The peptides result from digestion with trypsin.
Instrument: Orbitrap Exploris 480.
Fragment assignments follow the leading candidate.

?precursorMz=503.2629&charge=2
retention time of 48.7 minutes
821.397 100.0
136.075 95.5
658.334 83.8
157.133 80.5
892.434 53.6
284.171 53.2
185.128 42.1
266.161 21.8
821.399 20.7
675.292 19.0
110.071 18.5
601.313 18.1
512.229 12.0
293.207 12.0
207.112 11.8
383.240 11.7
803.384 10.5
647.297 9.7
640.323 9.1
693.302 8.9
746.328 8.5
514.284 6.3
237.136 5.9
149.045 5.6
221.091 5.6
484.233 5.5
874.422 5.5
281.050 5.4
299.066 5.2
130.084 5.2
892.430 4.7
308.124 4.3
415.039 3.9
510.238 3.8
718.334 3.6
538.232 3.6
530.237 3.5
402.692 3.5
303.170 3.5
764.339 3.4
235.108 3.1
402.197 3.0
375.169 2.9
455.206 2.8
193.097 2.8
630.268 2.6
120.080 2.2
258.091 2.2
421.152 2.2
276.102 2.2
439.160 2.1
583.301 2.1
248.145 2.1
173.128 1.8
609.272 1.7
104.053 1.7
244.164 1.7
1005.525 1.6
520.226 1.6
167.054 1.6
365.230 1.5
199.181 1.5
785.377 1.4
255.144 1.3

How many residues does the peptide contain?
Residues: 9.

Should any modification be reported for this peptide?
No modifications to list.

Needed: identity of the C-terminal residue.
It is lysine (K).

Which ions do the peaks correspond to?
284.171 is y2, 383.240 is y3, 514.284 is y4, 601.313 is y5, 658.334 is y6, 821.397 is y7, 892.434 is y8, 185.128 is b2, 130.084 is y1-NH3, 266.161 is y2-H2O, 365.230 is y3-H2O, 583.301 is y5-H2O, 640.323 is y6-H2O, 803.384 is y7-H2O, 402.197 is y7-H2O²⁺, 402.692 is y7-NH3²⁺, 874.422 is y8-H2O, 157.133 is a2, 1005.525 is precursor, 193.097 is int(YG-CO), 207.112 is int(AY-CO), 221.091 is int(YG), 235.108 is int(AY), 237.136 is int(VH), 258.091 is int(GSM-H2O), 276.102 is int(GSM), 308.124 is int(YGS), 375.169 is int(GSMV), 455.206 is int(SMVH), 104.053 is immonium M, 110.071 is immonium H, 136.075 is immonium Y

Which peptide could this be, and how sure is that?
LAYGSMVHK
Est. probability: 99%
Could also be: none in contention

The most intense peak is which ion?
Ion y7 is the peak at m/z 821.397: the last 7 residues (YGSMVHK), charge 1+.

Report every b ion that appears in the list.
b2.